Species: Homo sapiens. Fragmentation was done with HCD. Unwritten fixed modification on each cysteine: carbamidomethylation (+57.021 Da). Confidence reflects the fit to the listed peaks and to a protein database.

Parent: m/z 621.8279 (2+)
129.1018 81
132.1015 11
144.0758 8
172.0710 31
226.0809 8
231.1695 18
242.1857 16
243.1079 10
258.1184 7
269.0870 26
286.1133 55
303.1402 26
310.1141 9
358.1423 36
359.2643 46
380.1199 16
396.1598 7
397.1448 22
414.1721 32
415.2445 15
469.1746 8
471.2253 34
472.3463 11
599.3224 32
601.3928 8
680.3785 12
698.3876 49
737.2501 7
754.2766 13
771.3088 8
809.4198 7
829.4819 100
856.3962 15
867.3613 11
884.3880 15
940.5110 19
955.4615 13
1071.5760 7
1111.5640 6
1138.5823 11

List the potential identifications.
#1 NGNQPMEIKVL (confidence 0.99)

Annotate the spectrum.
y1 = 132.1015 | a2 = 144.0758 | b2 = 172.0710 | y2 = 231.1695 | internal IK = 242.1857 | internal NQ = 243.1079 | a3 = 258.1184 | b3-NH3 = 269.0870 | b3 = 286.1133 | internal PME = 358.1423 | y3 = 359.2643 | b4-H2O = 396.1598 | b4-NH3 = 397.1448 | b4 = 414.1721 | y7++ = 415.2445 | internal PMEI = 471.2253 | y4 = 472.3463 | internal PMEIK = 599.3224 | y5 = 601.3928 | internal PMEIKV = 698.3876 | b7-NH3 = 754.2766 | b7 = 771.3088 | y7 = 829.4819 | a8 = 856.3962 | b8-NH3 = 867.3613 | b8 = 884.3880 | y8-NH3 = 940.5110 | y9 = 1071.5760